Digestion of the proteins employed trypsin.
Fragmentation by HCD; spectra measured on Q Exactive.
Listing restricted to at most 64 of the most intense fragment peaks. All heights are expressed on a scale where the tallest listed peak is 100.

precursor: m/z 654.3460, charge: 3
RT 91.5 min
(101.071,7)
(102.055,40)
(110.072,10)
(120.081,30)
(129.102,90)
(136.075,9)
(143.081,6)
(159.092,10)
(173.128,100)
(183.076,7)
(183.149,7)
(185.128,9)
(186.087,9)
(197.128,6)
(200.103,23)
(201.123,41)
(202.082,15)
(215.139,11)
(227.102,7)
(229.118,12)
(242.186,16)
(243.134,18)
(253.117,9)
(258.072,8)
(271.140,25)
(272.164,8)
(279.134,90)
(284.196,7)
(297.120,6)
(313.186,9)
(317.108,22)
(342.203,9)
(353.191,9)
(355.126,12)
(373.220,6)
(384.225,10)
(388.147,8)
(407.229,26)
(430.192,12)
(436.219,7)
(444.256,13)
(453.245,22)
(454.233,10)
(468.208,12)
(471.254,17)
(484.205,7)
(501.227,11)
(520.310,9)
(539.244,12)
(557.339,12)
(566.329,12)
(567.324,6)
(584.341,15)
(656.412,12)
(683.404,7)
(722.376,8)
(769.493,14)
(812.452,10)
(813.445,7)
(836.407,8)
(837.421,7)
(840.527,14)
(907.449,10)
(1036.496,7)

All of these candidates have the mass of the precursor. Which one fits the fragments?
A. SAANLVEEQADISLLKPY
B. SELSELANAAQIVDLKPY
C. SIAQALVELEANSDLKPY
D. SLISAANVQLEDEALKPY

Choice C, SIAQALVELEANSDLKPY.

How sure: high
Fragment annotation: a2 at 173.128; y2 at 279.134; b2 at 201.123; imm. E at 102.055; y3 at 407.229; internal AQA at 271.140; internal AQ at 200.103; internal NSD at 317.108; b5-H2O at 453.245; internal EL at 243.134; b5 at 471.254; internal LK at 242.186; internal NS at 202.082; b6 at 584.341; internal VE at 229.118; b6-H2O at 566.329; internal NSDL at 430.192; internal EL-CO at 215.139; y8 2+ at 454.233; y8 at 907.449; b8 at 812.452; internal IAQA at 384.225; internal IA at 185.128; internal LVE at 342.203; internal IAQ at 313.186; imm. Y at 136.075; y4 at 520.310; internal AN at 186.087; internal ANSD at 388.147; y6 at 722.376; y7 at 836.407; b3 at 272.164; b7 at 683.404; imm. Q at 101.071; y9 at 1036.496; internal ALV at 284.196; b6-NH3 at 567.324